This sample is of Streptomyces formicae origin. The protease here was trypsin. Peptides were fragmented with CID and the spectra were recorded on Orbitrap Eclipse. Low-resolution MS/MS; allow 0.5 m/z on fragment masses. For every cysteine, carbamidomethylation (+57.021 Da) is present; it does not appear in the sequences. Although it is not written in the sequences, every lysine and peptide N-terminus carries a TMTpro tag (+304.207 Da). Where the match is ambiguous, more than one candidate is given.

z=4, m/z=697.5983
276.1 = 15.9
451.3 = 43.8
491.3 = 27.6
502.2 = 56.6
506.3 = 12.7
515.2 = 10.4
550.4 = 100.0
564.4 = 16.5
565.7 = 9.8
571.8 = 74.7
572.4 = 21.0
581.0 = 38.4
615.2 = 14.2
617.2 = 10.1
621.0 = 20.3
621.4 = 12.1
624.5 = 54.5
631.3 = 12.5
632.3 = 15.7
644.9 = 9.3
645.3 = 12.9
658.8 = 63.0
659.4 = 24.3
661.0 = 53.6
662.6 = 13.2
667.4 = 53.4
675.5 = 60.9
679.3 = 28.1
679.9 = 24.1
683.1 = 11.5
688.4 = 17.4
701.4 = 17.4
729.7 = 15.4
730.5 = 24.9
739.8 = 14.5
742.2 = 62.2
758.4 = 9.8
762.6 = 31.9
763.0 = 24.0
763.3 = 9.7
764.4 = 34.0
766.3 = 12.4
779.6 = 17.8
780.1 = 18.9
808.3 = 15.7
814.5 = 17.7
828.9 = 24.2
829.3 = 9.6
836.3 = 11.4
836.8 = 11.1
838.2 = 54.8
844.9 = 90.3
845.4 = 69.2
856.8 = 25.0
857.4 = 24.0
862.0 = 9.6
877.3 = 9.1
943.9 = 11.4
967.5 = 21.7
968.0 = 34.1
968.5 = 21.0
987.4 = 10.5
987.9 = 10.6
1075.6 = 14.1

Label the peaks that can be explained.
276.1 -> y2; 502.2 -> y4; 617.2 -> y5; 764.4 -> y6; 451.3 -> y7++; 550.4 -> y9++; 739.8 -> y12++; 808.3 -> y13++; 856.8 -> y14++; 571.8 -> y14+++; 987.9 -> y16++; 658.8 -> y16+++; 491.3 -> b2; 701.4 -> b4; 814.5 -> b5; 1075.6 -> b7; 844.9 -> b12++; 943.9 -> b14++; 675.5 -> b15+++; 838.2 -> b19+++

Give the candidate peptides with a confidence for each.
ADPLLFNPHTYDPTHFDPETR 99%

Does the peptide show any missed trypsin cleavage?
Count: 0.